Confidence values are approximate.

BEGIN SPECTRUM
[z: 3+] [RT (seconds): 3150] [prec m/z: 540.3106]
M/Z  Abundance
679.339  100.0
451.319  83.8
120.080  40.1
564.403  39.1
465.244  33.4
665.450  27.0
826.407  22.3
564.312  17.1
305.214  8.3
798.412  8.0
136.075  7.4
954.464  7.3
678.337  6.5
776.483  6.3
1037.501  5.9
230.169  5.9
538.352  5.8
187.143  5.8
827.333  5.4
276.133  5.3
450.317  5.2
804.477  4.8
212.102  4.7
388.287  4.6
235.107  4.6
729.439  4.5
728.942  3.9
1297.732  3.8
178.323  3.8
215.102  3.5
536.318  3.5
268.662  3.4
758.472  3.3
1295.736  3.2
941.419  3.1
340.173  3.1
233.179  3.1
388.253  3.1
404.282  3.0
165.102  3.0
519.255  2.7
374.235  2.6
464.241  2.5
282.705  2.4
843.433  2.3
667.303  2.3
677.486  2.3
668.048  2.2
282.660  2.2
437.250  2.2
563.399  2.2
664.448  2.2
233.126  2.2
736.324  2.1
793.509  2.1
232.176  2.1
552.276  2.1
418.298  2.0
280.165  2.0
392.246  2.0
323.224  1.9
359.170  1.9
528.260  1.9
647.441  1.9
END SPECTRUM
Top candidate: [TMTpro]-C[Carbamidomethyl]VDFQTLK[TMTpro]
Reliability: 90%
Molecular formula: C60[13C]14H121N13[15N]4O20S
Precursor mass error: +3.3 ppm
Explained intensity: 74%
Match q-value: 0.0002
Source protein: DNA replication licensing factor MCM5 (MCM5, P33992)
Organism: Homo sapiens
Measured neutral mass: 1617.910 Da
Residues whose order the peaks leave open: none
Peak assignments: immonium F (120.080); internal-VD (215.102); internal-FQ (276.133); y2²⁺ (282.705); whole tag (305.214); y4-H2O²⁺ (388.253); a1 (437.250); y1 (451.319); b1 (465.244); a2 (536.318); b2 (564.312); y2 (564.403); y3-H2O (647.441); y3 (665.450); b3 (679.339); y4-NH3 (776.483); y4 (793.509); a4 (798.412); b4 (826.407); b5 (954.464); b6-H2O (1037.501)

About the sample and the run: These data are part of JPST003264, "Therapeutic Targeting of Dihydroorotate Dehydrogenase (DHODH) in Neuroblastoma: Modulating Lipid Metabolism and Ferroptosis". The biological material was derived from Homo sapiens. Recorded for this sample: strain: SK-N-BE(2)C; material: cells; medium: DMEM with 10% fetal bovine serum; mixed conditions: Regorafenib vs DMSO vehicle, DHODH shRNA knockdown vs LacZ control; fraction: fraction 7. The digesting enzyme was trypsin. The measurements used Orbitrap Fusion Lumos as the mass spectrometer and HCD for fragmentation.